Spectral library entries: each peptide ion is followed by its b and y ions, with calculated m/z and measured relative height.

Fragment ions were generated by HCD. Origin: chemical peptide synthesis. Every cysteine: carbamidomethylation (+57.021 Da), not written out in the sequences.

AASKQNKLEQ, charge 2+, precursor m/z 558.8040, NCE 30
> 143.081 210 (b2+),
> 147.076 999 (y1+),
> 230.114 90 (b3+),
> 276.119 180 (y2+),
> 358.208 50 (b4+),
> 364.706 20 (b7++),
> 389.203 80 (y3+),
> 421.248 50 (b8++),
> 444.251 160 (y7++),
> 485.769 340 (b9++),
> 486.267 300 (b5+),
> 487.767 569 (y8++),
> 517.298 70 (y4+),
> 523.285 230 (y9++),
> 600.310 90 (b6+),
> 631.341 190 (y5+),
> 728.405 130 (b7+),
> 759.400 290 (y6+),
> 841.489 240 (b8+),
> 887.495 90 (y7+),
> 970.532 320 (b9+),
> 974.527 200 (y8+)

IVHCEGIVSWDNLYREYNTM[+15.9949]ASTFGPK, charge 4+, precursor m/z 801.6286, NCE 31
> 147.113 100 (y1+),
> 244.166 160 (y2+),
> 301.187 290 (y3+),
> 350.219 230 (b3+),
> 405.202 50 (b7++),
> 427.707 70 (y8++),
> 448.255 140 (y4+),
> 478.231 130 (y9++),
> 498.253 40 (b9++),
> 510.249 70 (b4+),
> 549.303 120 (y5+),
> 636.335 250 (y6+),
> 639.292 150 (b5+),
> 696.313 619 (b6+),
> 707.372 450 (y7+),
> 759.356 80 (y13++),
> 762.369 100 (b13++),
> 809.397 999 (b7+),
> 840.888 400 (y14++),
> 854.408 170 (y8+),
> 897.430 130 (y15++),
> 908.466 410 (b8+),
> 919.420 60 (b23+++),
> 954.451 310 (y16++),
> 955.455 350 (y9+),
> 968.442 50 (b24+++),
> 986.473 70 (b16++),
> 987.450 50 (b25+++),
> 995.498 210 (b9+),
> 1011.965 360 (y17++),
> 1068.004 40 (b17++),
> 1069.498 150 (y10+),
> 1105.005 160 (y18++),
> 1125.026 70 (b18++),
> 1148.521 260 (y19++),
> 1198.055 50 (y20++)

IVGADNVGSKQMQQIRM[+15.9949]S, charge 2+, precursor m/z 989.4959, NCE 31
> 213.160 260 (b2+),
> 270.181 370 (b3+),
> 341.218 80 (b4+),
> 409.186 420 (y3+),
> 456.245 170 (b5+),
> 522.270 180 (y4+),
> 570.288 240 (b6+),
> 583.294 30 (y9++),
> 650.329 210 (y5+),
> 655.321 110 (y11++),
> 669.357 340 (b7+),
> 704.855 110 (y12++),
> 726.378 50 (b8+),
> 761.877 539 (y13++),
> 778.388 320 (y6+),
> 785.406 50 (b15++),
> 813.410 50 (b9+),
> 819.390 230 (y14++),
> 854.909 160 (y15++),
> 863.457 200 (b16++),
> 883.420 999 (y16++),
> 909.428 340 (y7+),
> 932.954 260 (y17++),
> 936.975 130 (b17++),
> 941.505 100 (b10+),
> 1037.487 400 (y8+),
> 1069.564 170 (b11+),
> 1165.582 200 (y9+),
> 1200.604 50 (b12+),
> 1252.614 210 (y10+),
> 1309.635 879 (y11+),
> 1328.663 80 (b13+),
> 1408.703 130 (y12+),
> 1456.721 40 (b14+),
> 1522.746 70 (y13+),
> 1569.805 50 (b15+),
> 1637.773 50 (y14+),
> 1765.832 50 (y16+)

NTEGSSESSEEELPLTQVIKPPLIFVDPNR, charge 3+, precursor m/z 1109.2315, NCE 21
> 216.098 410 (b2+),
> 386.215 300 (y3+),
> 489.194 180 (b5+),
> 584.330 240 (y10++),
> 648.377 160 (y11++),
> 705.269 140 (b7+),
> 754.453 120 (y13++),
> 869.007 150 (y15++),
> 974.075 999 (y17++),
> 1030.617 270 (y18++),
> 1095.138 260 (y19++),
> 1159.660 260 (y20++),
> 1167.652 380 (y10+),
> 1224.181 210 (y21++),
> 1266.460 120 (b12+),
> 1267.697 400 (y22++),
> 1311.213 559 (y23++),
> 1375.734 190 (y24++),
> 1419.250 210 (y25++),
> 1470.740 110 (b27++),
> 1491.277 529 (y27++),
> 1555.798 140 (y28++)

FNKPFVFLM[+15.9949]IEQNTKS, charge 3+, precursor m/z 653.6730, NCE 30
> 106.050 50 (y1+),
> 234.145 210 (y2+),
> 262.119 320 (b2+),
> 335.193 100 (y3+),
> 390.214 120 (b3+),
> 449.235 230 (y4+),
> 483.732 140 (y8++),
> 497.281 180 (b8++),
> 570.799 120 (b9++),
> 577.294 460 (y5+),
> 634.335 130 (b5+),
> 706.337 869 (y6+),
> 733.403 609 (b6+),
> 819.421 999 (y7+),
> 863.437 140 (b14++),
> 880.472 749 (b7+),
> 966.456 689 (y8+),
> 993.556 320 (b8+),
> 1079.540 130 (y9+),
> 1140.591 170 (b9+)

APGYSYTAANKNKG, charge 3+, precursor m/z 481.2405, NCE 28
> 169.097 161 (b2+),
> 204.134 32 (y2+),
> 226.119 64 (b3+),
> 316.180 64 (y6++),
> 318.177 64 (y3+),
> 351.698 64 (y7++),
> 402.222 64 (y8++),
> 446.272 64 (y4+),
> 483.754 64 (y9++),
> 527.270 290 (y10++),
> 560.315 129 (y5+),
> 608.801 161 (y11++),
> 631.352 193 (y6+),
> 637.312 999 (y12++),
> 685.839 322 (y13++),
> 702.389 161 (y7+),
> 740.325 64 (b7+),
> 803.437 97 (y8+),
> 1053.532 32 (y10+)

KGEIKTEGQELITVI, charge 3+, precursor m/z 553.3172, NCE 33
> 132.102 819 (y1+),
> 186.124 20 (b2+),
> 231.170 290 (y2+),
> 315.166 70 (b3+),
> 332.218 20 (y3+),
> 422.232 10 (b8++),
> 428.250 260 (b4+),
> 486.261 70 (b9++),
> 550.783 639 (b10++),
> 556.345 70 (b5+),
> 607.325 999 (b11++),
> 657.393 60 (b6+),
> 663.867 190 (b12++),
> 714.391 120 (b13++),
> 843.457 30 (b8+),
> 971.516 60 (b9+),
> 1100.558 90 (b10+),
> 1213.642 90 (b11+)

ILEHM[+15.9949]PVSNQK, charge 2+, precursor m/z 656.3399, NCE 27
> 147.113 182 (y1+),
> 227.175 272 (b2+),
> 476.246 363 (y4+),
> 478.735 636 (y8++),
> 493.277 272 (b4+),
> 543.256 454 (y9++),
> 599.798 454 (y10++),
> 640.312 545 (b5+),
> 672.367 999 (y6+),
> 819.403 363 (y7+),
> 836.433 272 (b7+),
> 956.462 182 (y8+),
> 1085.504 182 (y9+)

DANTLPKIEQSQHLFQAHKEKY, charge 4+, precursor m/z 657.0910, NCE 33
> 182.081 513 (y1+),
> 187.071 500 (b2+),
> 284.160 53 (y4++),
> 301.114 145 (b3+),
> 310.176 276 (y2+),
> 352.690 26 (y5++),
> 402.162 276 (b4+),
> 434.231 39 (y10+++),
> 439.219 92 (y3+),
> 505.928 26 (y12+++),
> 515.246 53 (b5+),
> 525.772 39 (y8++),
> 548.615 26 (y13+++),
> 567.314 197 (y4+),
> 582.314 131 (y9++),
> 629.323 92 (y15+++),
> 641.330 39 (b17+++),
> 650.844 184 (y10++),
> 672.022 118 (y16+++),
> 704.373 999 (y5+),
> 731.868 66 (b13++),
> 742.067 92 (y18+++),
> 758.389 118 (y12++),
> 775.410 118 (y6+),
> 775.750 79 (y19+++),
> 813.764 158 (y20+++),
> 815.428 39 (b21+++),
> 822.418 105 (y13++),
> 837.443 105 (y21+++),
> 886.939 210 (y14++),
> 903.468 53 (y7+),
> 943.481 263 (y15++),
> 1007.529 92 (y16++),
> 1050.537 158 (y8+),
> 1056.055 210 (y17++),
> 1163.621 39 (y9+)

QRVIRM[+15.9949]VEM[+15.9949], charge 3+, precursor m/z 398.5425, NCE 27
> 166.053 380 (y1+),
> 285.167 20 (b2+),
> 295.096 20 (y2+),
> 327.214 90 (b5++),
> 384.235 50 (b3+),
> 400.732 250 (b6++),
> 450.266 639 (b7++),
> 514.787 999 (b8++)

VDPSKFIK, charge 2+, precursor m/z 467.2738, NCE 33
> 147.113 320 (y1+),
> 215.103 300 (b2+),
> 260.197 110 (y2+),
> 360.226 999 (y6++),
> 407.265 160 (y3+),
> 417.740 130 (y7++),
> 535.360 130 (y4+),
> 622.392 330 (y5+),
> 674.351 40 (b6+),
> 719.445 819 (y6+),
> 834.472 150 (y7+)

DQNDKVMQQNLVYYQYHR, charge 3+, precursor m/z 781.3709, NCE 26
> 175.119 160 (y1+),
> 244.093 200 (b2+),
> 312.178 70 (y2+),
> 383.685 80 (y5++),
> 465.217 220 (y6++),
> 473.163 60 (b4+),
> 475.241 140 (y3+),
> 480.216 50 (b8++),
> 514.751 120 (y7++),
> 544.245 200 (b9++),
> 571.293 70 (y8++),
> 601.258 579 (b5+),
> 603.300 180 (y4+),
> 628.315 50 (y9++),
> 657.809 649 (b11++),
> 692.344 60 (y10++),
> 700.326 170 (b6+),
> 707.343 100 (b12++),
> 756.373 40 (y11++),
> 766.363 500 (y5+),
> 821.893 90 (y12++),
> 831.367 130 (b7+),
> 871.428 70 (y13++),
> 929.426 999 (y6+),
> 935.475 50 (y14++),
> 959.425 130 (b8+),
> 1028.495 559 (y7+),
> 1050.010 100 (y16++),
> 1087.484 50 (b9+),
> 1141.579 90 (y8+),
> 1201.527 60 (b10+),
> 1255.622 60 (y9+),
> 1314.611 30 (b11+)

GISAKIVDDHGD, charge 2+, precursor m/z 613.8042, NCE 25
> 134.045 100 (y1+),
> 171.113 180 (b2+),
> 191.066 70 (y2+),
> 258.145 110 (b3+),
> 328.125 160 (y3+),
> 329.182 100 (b4+),
> 443.152 579 (y4+),
> 457.277 130 (b5+),
> 485.235 130 (y9++),
> 518.775 879 (b10++),
> 528.751 999 (y10++),
> 547.285 649 (b11++),
> 558.179 200 (y5+),
> 570.361 300 (b6+),
> 585.293 140 (y11++),
> 657.247 360 (y6+),
> 669.429 220 (b7+),
> 770.332 669 (y7+),
> 784.456 519 (b8+),
> 898.427 310 (y8+),
> 899.483 330 (b9+),
> 969.464 130 (y9+),
> 1056.496 260 (y10+)